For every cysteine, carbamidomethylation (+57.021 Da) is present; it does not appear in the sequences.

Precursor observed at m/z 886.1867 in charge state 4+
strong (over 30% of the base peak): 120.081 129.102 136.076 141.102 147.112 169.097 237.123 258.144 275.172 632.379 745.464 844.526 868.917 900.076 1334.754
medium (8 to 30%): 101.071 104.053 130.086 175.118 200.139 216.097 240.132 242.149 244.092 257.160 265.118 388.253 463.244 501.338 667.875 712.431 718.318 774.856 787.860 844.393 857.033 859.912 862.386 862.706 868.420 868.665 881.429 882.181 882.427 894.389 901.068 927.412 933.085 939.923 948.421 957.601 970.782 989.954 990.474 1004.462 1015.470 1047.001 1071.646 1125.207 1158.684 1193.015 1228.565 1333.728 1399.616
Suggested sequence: APGPSTCQKENQHLDSQKMDMSNIVLMLIQK
Confidence: 0.90
Monoisotopic mass: 3540.7197 Da; Precursor error: -0.6 ppm; Intensity explained: 60%; Bond coverage: 16 of 30; Protein: A-kinase anchor protein 4 (AKAP4, Q5JQC9); Protein positions: 606-636; Organism: Homo sapiens; Order taken from the database: G3-K9, E10-H13, D15-Q17, K18-M21
Assignments: 844.526 is y7+; 745.464 is y6+; 129.102 is y1-H2O+; 258.144 is y2-NH3+; 275.172 is y2+; 141.102 is a2+; 169.097 is b2+; 147.112 is y1+; 632.379 is y5+; 900.076 is b24+++; 868.917 is y30++++ 2nd isotope; 104.053 is M immonium; 257.160 is y2-H2O+; 970.782 is b26+++; 862.386 is b23+++; 933.085 is b25+++; 388.253 is y3+; 501.338 is y4+; 130.086 is y1-NH3+; 1071.646 is y9+; 939.923 is b17++; 868.420 is y30++++; 216.097 is int. SQ; 774.856 is b14++; 1158.684 is y10+; 101.071 is Q immonium; 244.092 is int. EN; 957.601 is y8+; 718.318 is b13++; 927.412 is b9+; 1125.207 is y29+++; 868.665 is y30++++ isotope; 242.149 is int. IQ

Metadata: Organism(s): Homo sapiens. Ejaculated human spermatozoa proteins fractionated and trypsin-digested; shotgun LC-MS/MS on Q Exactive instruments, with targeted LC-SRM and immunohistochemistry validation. Conditions of this sample: material: ejaculated spermatozoa. enzyme=trypsin. Method used for fragmentation: HCD.